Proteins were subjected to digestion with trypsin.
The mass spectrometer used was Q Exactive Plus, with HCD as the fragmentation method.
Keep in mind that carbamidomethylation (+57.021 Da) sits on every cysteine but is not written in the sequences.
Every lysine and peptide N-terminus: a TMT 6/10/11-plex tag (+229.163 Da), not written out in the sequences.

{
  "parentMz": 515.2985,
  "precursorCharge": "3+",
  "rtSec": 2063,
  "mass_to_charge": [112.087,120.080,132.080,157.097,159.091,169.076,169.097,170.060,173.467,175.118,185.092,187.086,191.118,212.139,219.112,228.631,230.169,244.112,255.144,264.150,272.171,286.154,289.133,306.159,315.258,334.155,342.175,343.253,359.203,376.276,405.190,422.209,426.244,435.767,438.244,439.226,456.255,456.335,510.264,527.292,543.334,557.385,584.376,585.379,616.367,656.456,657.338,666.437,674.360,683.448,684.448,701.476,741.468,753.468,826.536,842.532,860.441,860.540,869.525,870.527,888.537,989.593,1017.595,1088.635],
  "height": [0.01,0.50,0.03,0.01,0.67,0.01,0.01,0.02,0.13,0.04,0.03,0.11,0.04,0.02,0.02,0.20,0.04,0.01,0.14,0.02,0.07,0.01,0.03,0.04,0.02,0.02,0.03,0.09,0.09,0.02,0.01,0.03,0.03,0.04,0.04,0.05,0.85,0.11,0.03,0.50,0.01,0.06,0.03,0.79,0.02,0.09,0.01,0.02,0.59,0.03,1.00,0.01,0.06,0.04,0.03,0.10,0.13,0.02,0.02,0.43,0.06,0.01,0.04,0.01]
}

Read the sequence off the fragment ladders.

From precursor m/z 515.2985 and charge 3+, the neutral mass comes to 1542.874 Da.

With water plus a proton (19.018) as the starting point, the y ladder from the C-terminus reads:
y1 175.118: +156.100 = R
y2 272.171: +97.053 = P
y3 359.203: +87.032 = S
y4 456.255: +97.052 = P
y5 527.292: +71.037 = A
y6 674.360: +147.068 = F
y7 860.441: +186.081 = W
The last y ion falls 683.44 short of MH+, which corresponds to an unresolved gap

The b series goes from the N-terminus, and its starting value is a proton (1.007):
b1 343.253: +342.246 = L/I with the terminal +229.16
b2 456.335: +113.082 = L/I
b3 585.379: +129.044 = E
b4 684.448: +99.069 = V
b5 870.527: +186.079 = W
b6 1017.595: +147.068 = F
b7 1088.635: +71.040 = A

The peptide that matches is LLEVWFAPSPR, with a calculated mass of 1542.876 Da. These steps cannot tell L from I.

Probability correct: 0.99
Peak assignments: 175.118 -> y1; 272.171 -> y2; 359.203 -> y3; 456.255 -> y4; 228.631 -> y4(2+); 527.292 -> y5; 264.150 -> y5(2+); 674.360 -> y6; 860.441 -> y7; 343.253 -> b1; 456.335 -> b2; 585.379 -> b3; 684.448 -> b4; 870.527 -> b5; 1017.595 -> b6; 1088.635 -> b7; 255.144 -> y2-NH3; 342.175 -> y3-NH3; 438.244 -> y4-H2O; 439.226 -> y4-NH3; 510.264 -> y5-NH3; 657.338 -> y6-NH3; 422.209 -> y7-NH3(2+); 666.437 -> b4-H2O; 315.258 -> a1; 557.385 -> a3; 656.456 -> a4; 842.532 -> a5; 989.593 -> a6; 157.097 -> int(PS-CO); 169.097 -> int(AP); 185.092 -> int(PS); 191.118 -> int(FA-CO); 219.112 -> int(FA); 286.154 -> int(VW); 306.159 -> int(WF-CO); 334.155 -> int(WF); 405.190 -> int(WFA); 112.087 -> R-NH3 immonium; 120.080 -> F immonium; 159.091 -> W immonium; 230.169 -> intact tag